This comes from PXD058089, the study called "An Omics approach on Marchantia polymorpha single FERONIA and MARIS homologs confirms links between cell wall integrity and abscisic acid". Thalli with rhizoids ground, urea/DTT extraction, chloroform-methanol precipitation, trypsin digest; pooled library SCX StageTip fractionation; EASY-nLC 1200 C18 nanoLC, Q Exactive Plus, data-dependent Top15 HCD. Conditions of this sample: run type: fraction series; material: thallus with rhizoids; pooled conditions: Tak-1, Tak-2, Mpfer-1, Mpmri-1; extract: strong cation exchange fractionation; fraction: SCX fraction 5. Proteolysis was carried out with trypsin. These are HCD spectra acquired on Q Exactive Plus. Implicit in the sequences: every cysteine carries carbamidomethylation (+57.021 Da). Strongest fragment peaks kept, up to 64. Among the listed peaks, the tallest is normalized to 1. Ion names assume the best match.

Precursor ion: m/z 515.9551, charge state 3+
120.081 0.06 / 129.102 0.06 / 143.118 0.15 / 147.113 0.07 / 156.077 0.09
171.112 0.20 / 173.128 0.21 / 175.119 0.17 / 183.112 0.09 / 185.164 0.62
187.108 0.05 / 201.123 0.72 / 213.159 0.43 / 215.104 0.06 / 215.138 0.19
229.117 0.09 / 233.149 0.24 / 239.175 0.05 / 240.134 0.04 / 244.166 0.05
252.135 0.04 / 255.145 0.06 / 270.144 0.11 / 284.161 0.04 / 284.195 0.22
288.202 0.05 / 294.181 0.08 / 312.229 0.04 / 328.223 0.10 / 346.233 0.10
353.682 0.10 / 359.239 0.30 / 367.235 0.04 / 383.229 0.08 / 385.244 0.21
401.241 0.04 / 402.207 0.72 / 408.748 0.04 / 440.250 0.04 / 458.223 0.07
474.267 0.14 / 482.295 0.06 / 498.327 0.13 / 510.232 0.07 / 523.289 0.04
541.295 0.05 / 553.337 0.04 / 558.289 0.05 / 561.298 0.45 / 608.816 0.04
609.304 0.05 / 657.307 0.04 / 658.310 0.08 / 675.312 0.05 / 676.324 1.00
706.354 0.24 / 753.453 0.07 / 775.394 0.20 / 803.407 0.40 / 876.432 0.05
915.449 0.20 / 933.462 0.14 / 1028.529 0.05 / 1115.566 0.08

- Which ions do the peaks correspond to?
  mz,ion
175.119,y1 +R
288.202,y2 +L
359.239,y3 +A
474.267,y4 +D
561.298,y5 +S
676.324,y6 +D
775.394,y7 +V
876.432,y8 +T
933.462,y9 +G
213.159,b2 +VL
312.229,b3 +V
658.310,y6-18
915.449,y9-18
1028.529,y10-18
1115.566,y11-18
558.289,y11-18^2+
608.816,y12-18^2+
609.304,y12-17^2+
482.295,b5-18
753.453,b8-18
185.164,a2
143.118,internal LG-28
171.112,internal LG
173.128,internal VT-28
183.112,internal VT-18
187.108,internal VD-28
201.123,internal VT
215.104,internal VD
401.241,internal LVTS

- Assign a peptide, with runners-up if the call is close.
  VLVTSLGTVDSDALR (confidence 99%)

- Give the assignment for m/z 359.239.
  For m/z 359.239, the assignment is y3: the last 3 residues (ALR), charge 1+.